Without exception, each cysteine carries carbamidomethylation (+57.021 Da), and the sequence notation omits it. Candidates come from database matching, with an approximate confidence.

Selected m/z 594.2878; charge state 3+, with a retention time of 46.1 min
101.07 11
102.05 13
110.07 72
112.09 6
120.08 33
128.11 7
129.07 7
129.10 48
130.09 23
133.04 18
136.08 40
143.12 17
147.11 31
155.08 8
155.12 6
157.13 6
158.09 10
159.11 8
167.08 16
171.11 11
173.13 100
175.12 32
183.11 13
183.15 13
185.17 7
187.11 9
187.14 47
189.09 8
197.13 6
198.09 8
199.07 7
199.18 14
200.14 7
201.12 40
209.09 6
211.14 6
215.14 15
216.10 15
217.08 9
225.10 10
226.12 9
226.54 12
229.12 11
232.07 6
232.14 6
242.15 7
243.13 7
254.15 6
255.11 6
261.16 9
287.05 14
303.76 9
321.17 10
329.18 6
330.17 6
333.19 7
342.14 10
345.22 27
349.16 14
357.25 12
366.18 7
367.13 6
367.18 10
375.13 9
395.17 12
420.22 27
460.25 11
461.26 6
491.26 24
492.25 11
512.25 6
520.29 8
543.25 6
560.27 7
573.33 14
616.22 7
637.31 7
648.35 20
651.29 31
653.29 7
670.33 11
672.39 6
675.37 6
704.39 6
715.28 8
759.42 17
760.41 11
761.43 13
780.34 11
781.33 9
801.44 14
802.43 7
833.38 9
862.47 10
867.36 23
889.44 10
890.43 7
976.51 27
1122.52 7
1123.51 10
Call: SLSGNTVAALSECASTGR, firm, 99%
Chemical formula: C70H121N23O29S
Monoisotopic mass: 1779.8421 Da
Error: -0.3 ppm
Matched intensity: 28%
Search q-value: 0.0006
Order not fixed by the main ion series: S1-L2, S3-T6, A8-L10
Matched peaks:
- a2, 173.13
- b2, 201.12
- y1, 175.12
- y6, 651.29
- y4, 420.22
- y5, 491.26
- y8, 867.36
- imm(C(cam)), 133.04
- b2-H2O, 183.11
- imm(E), 102.05
- y7, 780.34
- y1-NH3, 158.09
- y11 isotope, 1123.51
- int VAA, 242.15
- y3, 333.19
- y11, 1122.52
- b6, 560.27
- imm(R-NH3), 112.09
- y2, 232.14
- int LSE, 330.17

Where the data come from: The specimen is from Drosophila melanogaster. The sample: extract: affinity pull-down. Cleaved with trypsin. Run on Q Exactive, fragmented with HCD.